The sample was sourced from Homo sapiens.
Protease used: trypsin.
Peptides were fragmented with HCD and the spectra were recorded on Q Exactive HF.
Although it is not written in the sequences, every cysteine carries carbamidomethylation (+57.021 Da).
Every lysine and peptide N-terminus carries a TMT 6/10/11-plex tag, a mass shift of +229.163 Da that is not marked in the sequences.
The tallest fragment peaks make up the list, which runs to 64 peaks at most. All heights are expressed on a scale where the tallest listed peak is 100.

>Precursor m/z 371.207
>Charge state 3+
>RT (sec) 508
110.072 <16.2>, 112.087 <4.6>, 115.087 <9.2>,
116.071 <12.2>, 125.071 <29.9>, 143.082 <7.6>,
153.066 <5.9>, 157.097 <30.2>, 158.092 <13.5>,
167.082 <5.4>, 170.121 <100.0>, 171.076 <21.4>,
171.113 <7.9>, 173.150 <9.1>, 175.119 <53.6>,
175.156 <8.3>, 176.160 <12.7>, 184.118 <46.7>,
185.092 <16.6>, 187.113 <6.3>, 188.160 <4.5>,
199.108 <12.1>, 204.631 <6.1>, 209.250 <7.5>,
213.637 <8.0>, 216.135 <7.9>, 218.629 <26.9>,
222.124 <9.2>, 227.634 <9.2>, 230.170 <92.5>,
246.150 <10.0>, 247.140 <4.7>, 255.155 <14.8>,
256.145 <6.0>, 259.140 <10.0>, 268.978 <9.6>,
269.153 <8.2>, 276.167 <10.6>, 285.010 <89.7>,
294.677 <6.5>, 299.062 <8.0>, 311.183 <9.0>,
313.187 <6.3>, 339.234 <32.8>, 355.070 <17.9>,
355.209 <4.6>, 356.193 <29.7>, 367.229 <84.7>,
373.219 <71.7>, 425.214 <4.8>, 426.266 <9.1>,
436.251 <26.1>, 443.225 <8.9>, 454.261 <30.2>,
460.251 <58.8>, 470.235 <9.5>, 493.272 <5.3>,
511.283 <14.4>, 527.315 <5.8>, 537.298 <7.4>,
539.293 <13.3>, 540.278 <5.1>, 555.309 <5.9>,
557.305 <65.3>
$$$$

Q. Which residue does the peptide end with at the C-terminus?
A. Arginine, i.e. R.

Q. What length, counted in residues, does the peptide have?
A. The peptide is 8 residues long.

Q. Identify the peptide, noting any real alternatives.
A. HSTPSPTR
Conf.: confident
Next best: -

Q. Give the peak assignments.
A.
230.170,cleaved tag
367.229,b(1)
373.219,y(3)
557.305,y(5)
460.251,y(4)
175.119,y(1)
184.118,b(1) 2+
339.234,a(1)
454.261,b(2)
157.097,internal PS-CO
356.193,y(3)-NH3
218.629,b(2)-H2O 2+
436.251,b(2)-H2O
185.092,internal PS
110.072,immonium H
158.092,y(1)-NH3
539.293,y(5)-H2O
199.108,internal TP
276.167,y(2)
259.140,y(2)-NH3
227.634,b(2) 2+
426.266,a(2)
443.225,y(4)-NH3
269.153,b(3)-H2O 2+
171.113,internal TP-CO
537.298,b(3)-H2O
187.113,y(3) 2+
555.309,b(3)
527.315,a(3)
167.082,internal PS-H2O
540.278,y(5)-NH3
112.087,immonium R-NH3
355.209,y(3)-H2O

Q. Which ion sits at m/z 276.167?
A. Peak at m/z 276.167, assigned y(2): the last 2 residues (TR), charge 1+.

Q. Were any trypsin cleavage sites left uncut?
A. There are none.

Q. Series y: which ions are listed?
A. y1, y2, y3, y4 and y5.